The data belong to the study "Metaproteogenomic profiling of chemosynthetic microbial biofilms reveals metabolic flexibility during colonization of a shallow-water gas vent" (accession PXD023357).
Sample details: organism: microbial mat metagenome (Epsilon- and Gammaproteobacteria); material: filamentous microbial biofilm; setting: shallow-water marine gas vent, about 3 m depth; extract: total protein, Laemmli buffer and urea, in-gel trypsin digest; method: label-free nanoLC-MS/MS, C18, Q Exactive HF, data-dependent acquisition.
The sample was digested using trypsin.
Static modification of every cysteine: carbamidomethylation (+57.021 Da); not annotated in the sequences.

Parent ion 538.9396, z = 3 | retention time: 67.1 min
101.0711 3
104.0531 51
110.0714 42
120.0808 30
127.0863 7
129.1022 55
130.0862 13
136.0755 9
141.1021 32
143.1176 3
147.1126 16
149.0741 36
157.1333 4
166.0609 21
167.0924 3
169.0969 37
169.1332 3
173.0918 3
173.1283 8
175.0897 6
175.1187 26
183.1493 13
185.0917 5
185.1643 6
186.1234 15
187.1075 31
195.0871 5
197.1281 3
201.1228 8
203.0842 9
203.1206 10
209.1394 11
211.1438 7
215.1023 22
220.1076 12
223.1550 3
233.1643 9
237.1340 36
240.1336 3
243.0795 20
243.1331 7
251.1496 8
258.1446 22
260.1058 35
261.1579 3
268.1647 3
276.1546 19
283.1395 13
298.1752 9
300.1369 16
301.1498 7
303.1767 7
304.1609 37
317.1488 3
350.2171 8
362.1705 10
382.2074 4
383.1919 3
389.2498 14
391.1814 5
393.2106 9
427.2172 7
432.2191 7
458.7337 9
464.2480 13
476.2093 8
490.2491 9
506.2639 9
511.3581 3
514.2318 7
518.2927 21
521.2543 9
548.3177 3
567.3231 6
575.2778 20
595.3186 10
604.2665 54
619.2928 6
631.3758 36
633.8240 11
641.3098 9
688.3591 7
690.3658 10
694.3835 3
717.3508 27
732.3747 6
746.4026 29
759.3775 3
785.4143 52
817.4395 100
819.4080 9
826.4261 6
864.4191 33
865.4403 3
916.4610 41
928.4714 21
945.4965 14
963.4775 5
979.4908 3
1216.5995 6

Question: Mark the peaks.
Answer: 147.11 [y1], 276.15 [y2], 391.18 [y3], 490.25 [y4], 619.29 [y5], 732.37 [y6], 819.41 [y7], 916.46 [y8], 458.73 [y8 2+], 1216.60 [y11], 759.38 [y14 2+], 169.10 [b2], 300.14 [b3], 514.23 [b5], 129.10 [y1-H2O], 130.09 [y1-NH3], 258.14 [y2-H2O], 979.49 [b10-NH3], 141.10 [a2], 298.18 [int(PSL)], 301.15 [int(DGK)], 427.22 [int(PSLE)], 641.31 [int(PSLEVD)], 104.05 [M immonium]

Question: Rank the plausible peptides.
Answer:
- PAMVDGKPSLEVDEK, 0.99